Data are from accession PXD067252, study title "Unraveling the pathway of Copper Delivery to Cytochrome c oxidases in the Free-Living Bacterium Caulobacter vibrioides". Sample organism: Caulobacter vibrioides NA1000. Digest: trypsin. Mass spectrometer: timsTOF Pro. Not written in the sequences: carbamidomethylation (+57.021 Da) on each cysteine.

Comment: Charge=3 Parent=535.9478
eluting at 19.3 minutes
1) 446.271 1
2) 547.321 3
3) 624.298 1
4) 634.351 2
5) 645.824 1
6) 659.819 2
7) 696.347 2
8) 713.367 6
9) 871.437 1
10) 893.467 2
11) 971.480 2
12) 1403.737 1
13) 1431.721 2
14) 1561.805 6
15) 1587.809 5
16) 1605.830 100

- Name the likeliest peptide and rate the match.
  GRDRLDSATSTSALR [very high]

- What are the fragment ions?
  1605.830 is prec+, 713.367 is b_6+, 547.321 is y_5+, 634.351 is y_6+, 893.467 is y_9+, 696.347 is b_6-NH3+, 659.819 is b_13++, 1431.721 is b_14+, 446.271 is y_4+, 871.437 is b_8+, 624.298 is b_12++

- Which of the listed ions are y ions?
  y4, y5, y6 and y9.

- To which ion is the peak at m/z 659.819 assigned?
  The ion at m/z 659.819 is b_13++, corresponding to the first 13 residues (GRDRLDSATSTSA), charge 2+.

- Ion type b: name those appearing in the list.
  b6, b8, b12, b13 and b14.

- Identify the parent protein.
  TonB-dependent receptor (CCNA_03249, A0A0H3CBW4), residues 60 to 74; it is shared, with other genes numbering 2.